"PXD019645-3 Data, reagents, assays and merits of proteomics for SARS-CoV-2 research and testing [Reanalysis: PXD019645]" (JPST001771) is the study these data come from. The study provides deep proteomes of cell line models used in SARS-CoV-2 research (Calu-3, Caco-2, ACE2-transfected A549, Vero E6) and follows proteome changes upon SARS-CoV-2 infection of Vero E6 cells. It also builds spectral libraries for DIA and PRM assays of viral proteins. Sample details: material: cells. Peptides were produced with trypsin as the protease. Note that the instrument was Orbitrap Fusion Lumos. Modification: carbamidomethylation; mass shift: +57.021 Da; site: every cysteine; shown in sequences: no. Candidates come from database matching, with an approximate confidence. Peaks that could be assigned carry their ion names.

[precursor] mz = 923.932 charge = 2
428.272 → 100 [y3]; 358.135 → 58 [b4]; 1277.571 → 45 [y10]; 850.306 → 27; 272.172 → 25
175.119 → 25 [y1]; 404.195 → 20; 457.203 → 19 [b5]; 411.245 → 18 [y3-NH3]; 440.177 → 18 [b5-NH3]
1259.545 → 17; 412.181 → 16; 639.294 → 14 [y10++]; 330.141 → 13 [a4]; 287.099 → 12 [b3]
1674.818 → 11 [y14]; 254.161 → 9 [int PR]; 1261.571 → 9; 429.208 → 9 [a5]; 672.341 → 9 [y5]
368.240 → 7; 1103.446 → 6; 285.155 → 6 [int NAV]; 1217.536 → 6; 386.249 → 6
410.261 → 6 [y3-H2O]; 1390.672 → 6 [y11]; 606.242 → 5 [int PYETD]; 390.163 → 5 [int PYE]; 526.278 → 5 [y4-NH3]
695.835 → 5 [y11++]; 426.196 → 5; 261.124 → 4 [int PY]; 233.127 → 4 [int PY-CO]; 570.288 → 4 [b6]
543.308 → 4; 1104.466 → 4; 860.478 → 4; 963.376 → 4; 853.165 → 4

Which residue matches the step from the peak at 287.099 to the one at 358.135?
It works out to 71.036, which fits alanine (A) (residue mass 71.037).

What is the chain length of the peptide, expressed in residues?
It has 16 residues.

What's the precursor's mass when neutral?
1845.849 Da, where the mass equals 2 times (m/z − 1.00728).

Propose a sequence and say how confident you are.
GDNAVIPYETDEDPRR
Confidence in the match: 99%